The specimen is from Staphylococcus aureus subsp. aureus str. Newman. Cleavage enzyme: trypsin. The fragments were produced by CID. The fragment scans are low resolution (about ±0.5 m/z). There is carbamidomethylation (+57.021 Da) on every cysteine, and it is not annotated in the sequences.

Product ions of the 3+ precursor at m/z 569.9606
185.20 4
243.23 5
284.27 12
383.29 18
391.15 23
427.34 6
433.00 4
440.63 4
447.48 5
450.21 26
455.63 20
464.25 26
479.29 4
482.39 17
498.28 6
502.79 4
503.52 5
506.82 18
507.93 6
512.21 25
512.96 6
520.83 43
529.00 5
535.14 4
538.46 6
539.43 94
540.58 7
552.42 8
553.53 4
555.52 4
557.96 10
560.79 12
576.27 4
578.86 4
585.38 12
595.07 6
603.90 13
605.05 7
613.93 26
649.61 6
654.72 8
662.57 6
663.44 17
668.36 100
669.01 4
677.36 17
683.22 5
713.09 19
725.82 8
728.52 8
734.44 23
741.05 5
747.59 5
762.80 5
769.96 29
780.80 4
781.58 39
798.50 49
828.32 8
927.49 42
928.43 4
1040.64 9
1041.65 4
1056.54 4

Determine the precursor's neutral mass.
The value is 1706.860 Da, the product of (m/z − 1.00728) and 3.

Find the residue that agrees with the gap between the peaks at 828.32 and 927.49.
Between the peaks lies a gap of 99.17, matching valine (V), for which the residue mass is 99.07.

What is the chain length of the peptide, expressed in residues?
Length: 15 residues.

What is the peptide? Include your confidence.
- GQFHENDVIEGVVVR[Label:13C(6)15N(4)] (0.99)

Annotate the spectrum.
  668.36 y6
  539.43 y5
  520.83 b9++
  927.49 b8
  781.58 y7
  464.25 b8++
  613.93 b11++
  391.15 y7++
  713.09 b13++
  383.29 y3
  482.39 y4
  663.44 b12++
  585.38 b10++
  284.27 y2
  1040.64 b9
  828.32 b7
  540.58 y5 M+1
  498.28 y9++
  555.52 y10++
  928.43 b8 M+1
  1041.65 b9 M+1
  185.20 y1

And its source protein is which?
Small ribosomal subunit protein bS1 (rpsA, Q99U14), residues 274 to 288.

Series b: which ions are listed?
b7, b8, b9, b10, b11, b12 and b13.

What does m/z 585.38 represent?
mz=585.38; ion=b10++; description=the first 10 residues (GQFHENDVIE), charge 2+

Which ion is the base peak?
Peak m/z 668.36 -> y6: the last 6 residues (EGVVVR), charge 1+.